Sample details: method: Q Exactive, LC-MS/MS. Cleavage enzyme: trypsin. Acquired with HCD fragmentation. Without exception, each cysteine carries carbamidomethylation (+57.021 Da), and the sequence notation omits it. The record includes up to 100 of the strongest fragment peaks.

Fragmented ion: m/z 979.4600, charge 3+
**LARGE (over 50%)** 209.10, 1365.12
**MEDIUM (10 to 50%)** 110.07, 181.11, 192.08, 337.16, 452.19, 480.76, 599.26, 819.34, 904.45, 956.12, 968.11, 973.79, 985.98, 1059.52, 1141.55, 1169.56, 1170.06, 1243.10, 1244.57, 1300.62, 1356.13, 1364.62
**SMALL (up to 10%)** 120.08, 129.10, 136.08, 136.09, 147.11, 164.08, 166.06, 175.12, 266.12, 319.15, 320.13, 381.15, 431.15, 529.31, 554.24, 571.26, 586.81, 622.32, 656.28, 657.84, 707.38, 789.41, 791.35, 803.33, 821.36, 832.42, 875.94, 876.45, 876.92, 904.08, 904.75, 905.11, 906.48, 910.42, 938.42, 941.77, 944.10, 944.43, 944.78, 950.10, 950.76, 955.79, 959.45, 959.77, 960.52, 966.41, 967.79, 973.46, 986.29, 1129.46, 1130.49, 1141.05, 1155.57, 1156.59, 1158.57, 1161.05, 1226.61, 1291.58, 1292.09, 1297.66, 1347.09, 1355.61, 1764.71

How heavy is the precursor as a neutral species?
Applying (m/z − 1.00728) × 3 yields 2935.358 Da.

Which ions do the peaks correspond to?
y(1): 175.12
y(5): 529.31
y(9): 960.52
y(9)²⁺: 480.76
y(11)²⁺: 586.81
y(12)²⁺: 622.32
y(13)²⁺: 657.84
y(14)²⁺: 707.38
y(16)²⁺: 832.42
y(17)²⁺: 875.94
y(18)²⁺: 904.45
y(19)²⁺: 985.98
y(20)²⁺: 1059.52
y(21)²⁺: 1141.05
y(22)²⁺: 1169.56
y(23)²⁺: 1243.10
y(24)²⁺: 1300.62
y(25)²⁺: 1364.62
b(2): 209.10
b(3): 337.16
b(4): 452.19
b(5): 599.26
b(6): 656.28
b(7): 819.34
b(8): 966.41
b(9): 1129.46
y(11)-NH3: 1155.57
y(12)-NH3: 1226.61
y(13)-NH3: 1297.66
y(22)-NH3²⁺: 1161.05
y(24)-NH3²⁺: 1292.09
y(25)-NH3²⁺: 1356.13
b(3)-H2O: 319.15
b(3)-NH3: 320.13
b(14)-NH3²⁺: 803.33
a(2): 181.11
a(5): 571.26
a(7): 791.35
a(8): 938.42
prec-H2O³⁺: 973.46
prec-NH3³⁺: 973.79
internal-HQ: 266.12
internal-HQD: 381.15
H immonium: 110.07
F immonium: 120.08
Y immonium: 136.08
y(21)²⁺ isotope: 1141.55
y(22)²⁺ isotope: 1170.06
y(25)²⁺ isotope: 1365.12

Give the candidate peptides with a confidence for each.
1) AHQDFGYFYGSSYVAAPDSSRTPGLSR: 99%

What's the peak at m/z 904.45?
The peak at m/z 904.45 is y(18)²⁺: the last 18 residues (GSSYVAAPDSSRTPGLSR), charge 2+.

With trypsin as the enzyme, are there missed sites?
Uncut after R21; total 1.

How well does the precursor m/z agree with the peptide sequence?
We calculate m/z 979.4581, so the error is +1.9 ppm.